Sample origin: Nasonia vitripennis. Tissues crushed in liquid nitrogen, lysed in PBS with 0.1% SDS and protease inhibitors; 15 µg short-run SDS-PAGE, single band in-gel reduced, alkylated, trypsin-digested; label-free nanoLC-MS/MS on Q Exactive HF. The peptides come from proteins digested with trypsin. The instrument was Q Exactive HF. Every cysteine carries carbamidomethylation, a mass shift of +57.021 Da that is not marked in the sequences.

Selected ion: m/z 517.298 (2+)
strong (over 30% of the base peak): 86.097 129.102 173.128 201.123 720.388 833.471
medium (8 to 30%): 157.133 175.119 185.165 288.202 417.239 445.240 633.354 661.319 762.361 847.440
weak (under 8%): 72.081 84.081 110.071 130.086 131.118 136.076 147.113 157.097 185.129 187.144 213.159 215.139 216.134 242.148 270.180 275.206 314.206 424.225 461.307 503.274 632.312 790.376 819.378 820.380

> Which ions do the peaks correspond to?
y1+ (147.113); y2+ (275.206); y4+ (461.307); y6+ (633.354); y7+ (720.388); y8+ (833.471); y8++ (417.239); b2+ (201.123); b3+ (314.206); y1-H2O+ (129.102); y1-NH3+ (130.086); a2+ (173.128); imm V (72.081); imm K-NH3 (84.081); imm L/I (86.097)

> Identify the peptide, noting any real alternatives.
SILSGDSVKK
Match probability: 99%

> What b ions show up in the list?
b2 and b3.